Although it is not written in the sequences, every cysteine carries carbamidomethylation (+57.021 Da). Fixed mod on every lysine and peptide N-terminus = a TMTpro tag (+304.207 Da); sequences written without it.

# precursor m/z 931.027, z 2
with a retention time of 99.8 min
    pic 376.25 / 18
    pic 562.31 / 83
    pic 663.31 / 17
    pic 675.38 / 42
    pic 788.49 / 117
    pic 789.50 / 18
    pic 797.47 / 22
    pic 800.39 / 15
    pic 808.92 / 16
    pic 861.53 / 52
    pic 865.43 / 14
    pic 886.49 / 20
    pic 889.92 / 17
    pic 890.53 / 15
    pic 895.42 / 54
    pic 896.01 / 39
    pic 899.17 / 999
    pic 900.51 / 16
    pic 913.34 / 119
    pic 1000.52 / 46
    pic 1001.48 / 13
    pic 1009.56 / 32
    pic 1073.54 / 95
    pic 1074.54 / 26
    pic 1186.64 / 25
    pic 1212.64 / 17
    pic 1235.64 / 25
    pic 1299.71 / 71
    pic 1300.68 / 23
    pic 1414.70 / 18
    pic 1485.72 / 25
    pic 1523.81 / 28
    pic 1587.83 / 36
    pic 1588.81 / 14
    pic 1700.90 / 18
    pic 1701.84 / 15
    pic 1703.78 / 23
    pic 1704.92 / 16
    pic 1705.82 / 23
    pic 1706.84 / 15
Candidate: AADLLPDIVLM[Oxidation]DVR (99%)
PTMs: oxidation on M11; Monoisotopic mass: 1860.0351 Da; Bond coverage: 6 of 13; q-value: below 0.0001; Neutral mass: 1860.039 Da; Order taken from the database: A2-D3, P6-D7, I8-D12, V13-R14
Assignments:
861.53,y7
1073.54,y9
1186.64,y10
1299.71,y11
1485.72,y13
376.25,b1
562.31,b3
675.38,b4
788.49,b5
1000.52,b7
1587.83,b12
789.50,b5 isotope
1001.48,b7 isotope
1074.54,y9 isotope
1300.68,y11 isotope
1588.81,b12 isotope

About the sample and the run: Sampled organism(s): Streptomyces formicae. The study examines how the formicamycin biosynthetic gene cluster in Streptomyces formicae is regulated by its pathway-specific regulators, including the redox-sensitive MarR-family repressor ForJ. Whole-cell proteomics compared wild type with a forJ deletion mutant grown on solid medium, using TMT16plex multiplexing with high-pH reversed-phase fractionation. The digest was prepared with trypsin. For these measurements the instrument was Orbitrap Eclipse and fragmentation was done by CID. The fragment scans are low resolution (about ±0.5 m/z).